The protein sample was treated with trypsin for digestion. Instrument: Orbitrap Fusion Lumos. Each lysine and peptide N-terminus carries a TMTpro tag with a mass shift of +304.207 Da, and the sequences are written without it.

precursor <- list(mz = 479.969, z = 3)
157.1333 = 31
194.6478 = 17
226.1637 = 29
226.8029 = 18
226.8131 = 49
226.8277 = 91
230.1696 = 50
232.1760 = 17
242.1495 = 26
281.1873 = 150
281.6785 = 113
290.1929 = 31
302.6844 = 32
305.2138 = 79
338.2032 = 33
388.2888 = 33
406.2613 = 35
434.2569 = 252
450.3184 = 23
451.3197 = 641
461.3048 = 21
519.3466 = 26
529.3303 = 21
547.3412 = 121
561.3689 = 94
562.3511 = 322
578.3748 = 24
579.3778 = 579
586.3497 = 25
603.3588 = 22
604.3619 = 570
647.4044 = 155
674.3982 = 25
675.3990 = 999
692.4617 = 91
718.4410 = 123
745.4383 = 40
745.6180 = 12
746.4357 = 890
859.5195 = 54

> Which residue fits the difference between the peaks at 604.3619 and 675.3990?
A residue mass of 71.0371, that of alanine (A), matches the observed gap of 71.0371.

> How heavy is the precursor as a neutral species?
1436.885 Da [(m/z − 1.00728) × 3].

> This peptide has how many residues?
It contains 8 residues.

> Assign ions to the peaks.
675.40 (b4), 746.44 (b5), 451.32 (y1), 579.38 (y2), 604.36 (b3), 562.35 (y2-NH3), 434.26 (b1), 647.40 (a4), 718.44 (a5), 547.34 (b2), 281.68 (y2-NH3²⁺), 561.37 (y2-H2O), 692.46 (y3), 305.21 (tag ion), 859.52 (b6), 406.26 (a1), 290.19 (y2²⁺), 226.16 (y1²⁺), 242.15 (int IQ), 519.35 (a2), 586.35 (b3-H2O), 529.33 (b2-H2O)

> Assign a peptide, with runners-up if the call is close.
EIGAAIQK
ID confidence: firm

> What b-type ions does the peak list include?
b1, b2, b3, b4, b5 and b6.

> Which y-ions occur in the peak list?
y1, y2 and y3.

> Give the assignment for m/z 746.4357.
That's b5 at m/z 746.4357, in other words the first 5 residues (EIGAA), charge 1+.

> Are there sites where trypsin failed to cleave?
Count: 0.